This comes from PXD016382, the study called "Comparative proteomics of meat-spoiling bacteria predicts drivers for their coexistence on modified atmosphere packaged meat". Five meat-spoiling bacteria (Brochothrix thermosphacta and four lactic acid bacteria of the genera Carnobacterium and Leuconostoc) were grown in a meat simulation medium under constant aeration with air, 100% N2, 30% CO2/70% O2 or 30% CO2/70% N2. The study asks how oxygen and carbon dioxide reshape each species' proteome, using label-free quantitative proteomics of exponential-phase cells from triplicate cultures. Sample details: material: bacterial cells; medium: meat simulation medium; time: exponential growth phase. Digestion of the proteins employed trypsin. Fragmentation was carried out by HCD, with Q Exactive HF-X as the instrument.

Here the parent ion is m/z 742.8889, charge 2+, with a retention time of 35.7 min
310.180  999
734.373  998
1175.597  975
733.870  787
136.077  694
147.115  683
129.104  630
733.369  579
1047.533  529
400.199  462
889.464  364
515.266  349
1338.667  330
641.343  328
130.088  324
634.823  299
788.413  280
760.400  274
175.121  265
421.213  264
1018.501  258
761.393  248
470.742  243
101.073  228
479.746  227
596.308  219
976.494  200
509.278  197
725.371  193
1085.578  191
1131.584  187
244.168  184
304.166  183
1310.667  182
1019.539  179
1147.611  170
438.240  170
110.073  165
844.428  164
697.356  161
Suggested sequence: RQDLQFTSAQYK [99%]
PTMs: none | Elemental formula: C65H101N19O21 | Calculated mass: 1483.7419 Da | Mass error: +14.3 ppm | Neutral mass: 1483.763 Da | Stretches of unproven order: R1-D3, L4-Q5
Matched peaks: y1+ = 147.115, y2+ = 310.180, y3+ = 438.240, y4+ = 509.278, y5+ = 596.308, y6+ = 697.356, y7+ = 844.428, y9+ = 1085.578, b3+ = 400.199, b5+ = 641.343, b6+ = 788.413, b7+ = 889.464, b8+ = 976.494, b9+ = 1047.533, b10+ = 1175.597, b11+ = 1338.667, y1-H2O+ = 129.104, y1-NH3+ = 130.088, y3-NH3+ = 421.213, b8-H2O++ = 479.746, b9-H2O++ = 515.266, a9+ = 1019.539, a11+ = 1310.667, precursor-NH3++ = 734.373, immonium Q = 101.073, immonium Y = 136.077